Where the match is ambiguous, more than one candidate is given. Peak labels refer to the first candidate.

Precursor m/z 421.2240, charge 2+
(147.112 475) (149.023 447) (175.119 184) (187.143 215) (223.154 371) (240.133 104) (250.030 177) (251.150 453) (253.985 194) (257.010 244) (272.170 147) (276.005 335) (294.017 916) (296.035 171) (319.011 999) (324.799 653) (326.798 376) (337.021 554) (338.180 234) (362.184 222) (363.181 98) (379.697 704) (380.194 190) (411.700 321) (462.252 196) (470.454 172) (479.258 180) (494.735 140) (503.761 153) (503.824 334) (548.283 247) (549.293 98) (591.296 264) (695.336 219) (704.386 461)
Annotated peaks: y1 at 147.112, y6 at 704.386, b2 at 251.150, a2 at 223.154, y5 at 591.296, b5-H2O at 548.283, b3-H2O at 362.184, b6 at 695.336, y4 at 462.252, b3 at 380.194, b4 at 479.258, b4++ at 240.133, y3 at 363.181
Peptide matches:
1. HIEVSEK 0.98
Modified residues: none
Molecular formula: C36H60N10O13
Mass error: -0.8 ppm
Explained intensity: 31%
Cleavages seen: 5 of 6
Order not fixed by the main ion series: S5-E6

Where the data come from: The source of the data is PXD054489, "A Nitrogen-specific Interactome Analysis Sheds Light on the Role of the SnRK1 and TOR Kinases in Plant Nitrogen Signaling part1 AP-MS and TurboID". The sample material stems from Arabidopsis thaliana. Sample conditions: strain: PSB-D cell culture; material: cell suspension culture cells. Digestion was done with trypsin. MS/MS acquired on Q Exactive.